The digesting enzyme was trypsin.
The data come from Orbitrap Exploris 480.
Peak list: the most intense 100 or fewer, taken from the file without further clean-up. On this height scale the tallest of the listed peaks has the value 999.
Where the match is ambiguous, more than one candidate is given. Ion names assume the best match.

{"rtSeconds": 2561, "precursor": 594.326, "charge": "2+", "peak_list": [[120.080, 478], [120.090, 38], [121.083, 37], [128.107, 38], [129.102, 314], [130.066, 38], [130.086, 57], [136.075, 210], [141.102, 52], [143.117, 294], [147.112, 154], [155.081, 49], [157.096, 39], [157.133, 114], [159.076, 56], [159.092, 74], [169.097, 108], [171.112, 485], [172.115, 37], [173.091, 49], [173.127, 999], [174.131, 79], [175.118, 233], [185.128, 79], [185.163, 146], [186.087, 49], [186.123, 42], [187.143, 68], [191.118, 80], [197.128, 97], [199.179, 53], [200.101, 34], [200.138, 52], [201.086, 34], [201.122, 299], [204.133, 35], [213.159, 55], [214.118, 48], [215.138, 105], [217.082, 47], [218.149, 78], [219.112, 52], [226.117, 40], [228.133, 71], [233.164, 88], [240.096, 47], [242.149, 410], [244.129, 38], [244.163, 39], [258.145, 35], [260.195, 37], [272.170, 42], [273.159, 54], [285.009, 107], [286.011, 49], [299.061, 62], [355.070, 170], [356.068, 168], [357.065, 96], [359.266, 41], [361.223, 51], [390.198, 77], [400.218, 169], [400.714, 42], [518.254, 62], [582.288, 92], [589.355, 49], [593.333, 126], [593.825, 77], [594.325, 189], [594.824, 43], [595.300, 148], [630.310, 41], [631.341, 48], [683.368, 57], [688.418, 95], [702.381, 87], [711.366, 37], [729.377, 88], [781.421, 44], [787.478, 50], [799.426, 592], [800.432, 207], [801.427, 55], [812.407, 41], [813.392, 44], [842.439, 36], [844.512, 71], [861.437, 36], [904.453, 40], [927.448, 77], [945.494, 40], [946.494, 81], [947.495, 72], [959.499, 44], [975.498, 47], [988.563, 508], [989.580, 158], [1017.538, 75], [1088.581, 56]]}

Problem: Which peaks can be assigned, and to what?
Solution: 147.11 y1; 218.15 y2; 390.20 y4; 518.25 y5; 631.34 y6; 702.38 y7; 799.43 y8; 400.22 y8^2; 946.49 y9; 1017.54 y10; 1088.58 y11; 171.11 b2; 242.15 b3; 129.10 y1-H2O; 130.09 y1-NH3; 200.14 y2-H2O; 201.12 y2-NH3; 781.42 b8-NH3; 143.12 a2; 594.33 prec^2; 582.29 PALQGD internal; 120.08 imm(F); 121.08 imm(F) iso1; 172.12 b2 iso1; 594.82 prec^2 iso1; 800.43 y8 iso1; 947.50 y9 iso1

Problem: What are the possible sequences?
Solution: VAAFPALQGDAK (near certain, 99%)

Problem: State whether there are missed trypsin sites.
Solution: No site was missed.

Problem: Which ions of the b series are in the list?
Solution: b2 and b3.

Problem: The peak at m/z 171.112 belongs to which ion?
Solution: m/z 171.112 is b2: the first 2 residues (VA), charge 1+.

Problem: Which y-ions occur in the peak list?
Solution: y1, y2, y4, y5, y6, y7, y8, y9, y10 and y11.